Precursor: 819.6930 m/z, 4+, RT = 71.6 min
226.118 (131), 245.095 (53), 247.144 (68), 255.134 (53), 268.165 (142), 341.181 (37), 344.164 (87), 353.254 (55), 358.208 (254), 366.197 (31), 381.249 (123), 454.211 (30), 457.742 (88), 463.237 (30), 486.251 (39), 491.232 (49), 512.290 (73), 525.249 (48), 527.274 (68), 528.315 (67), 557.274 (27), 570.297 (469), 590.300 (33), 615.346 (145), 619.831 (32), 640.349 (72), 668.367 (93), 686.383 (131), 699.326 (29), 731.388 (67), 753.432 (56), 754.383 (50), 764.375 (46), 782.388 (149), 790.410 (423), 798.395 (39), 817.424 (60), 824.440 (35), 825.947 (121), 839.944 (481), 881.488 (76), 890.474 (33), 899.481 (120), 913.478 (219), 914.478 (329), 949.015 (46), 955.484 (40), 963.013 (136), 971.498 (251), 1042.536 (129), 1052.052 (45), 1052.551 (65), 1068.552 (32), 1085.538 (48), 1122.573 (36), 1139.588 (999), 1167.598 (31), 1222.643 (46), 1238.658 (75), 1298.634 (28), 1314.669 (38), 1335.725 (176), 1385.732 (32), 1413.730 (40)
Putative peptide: IVPGLLM(ox)GALQFGHLPMVFVPAGPMASGLPNK
Reliability: likely
Lower-ranked matches: IVPGLLMGALQFGHLPM(ox)VFVPAGPMASGLPNK [long shot]
The fragments leave the site open.
Protein match: Phosphogluconate dehydratase (edd1, Q0KCF2)
Location: 161-192
Organism: Cupriavidus necator
Precursor neutral mass: 3274.743 Da
Explained peaks for the leading candidate: 358.21 y3 +PNK, 528.32 y5 +GL, 615.35 y6 +S, 686.38 y7 +A, 817.42 y8 +M, 914.48 y9 +P, 457.74 y9++, 971.50 y10 +G, 486.25 y10++, 1042.54 y11 +A, 1139.59 y12 +P, 570.30 y12++, 1238.66 y13 +V, 619.83 y13++, 1385.73 y14 +F, 341.18 y3-NH3, 668.37 y7-H2O, 226.12 PAG internal, 247.14 VF internal, 268.17 PGL internal, 381.25 PGLL internal, 454.21 PAGPM internal, 525.25 PAGPMA internal, 557.27 PMASGL internal

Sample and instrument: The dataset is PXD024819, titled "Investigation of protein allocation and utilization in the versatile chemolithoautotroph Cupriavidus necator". The sample was prepared from Cupriavidus necator H16. Experimental condition: strain: H16 (DSM 428); genome: GCA_000009285.2; material: whole cells; setting: chemostat steady state; medium: minimal medium, ammonium limitation (fructose carbon source); dilution rate: 0.25 per hour. The digestion used trypsin. The instrument in this experiment was Q Exactive HF; ions were fragmented by HCD.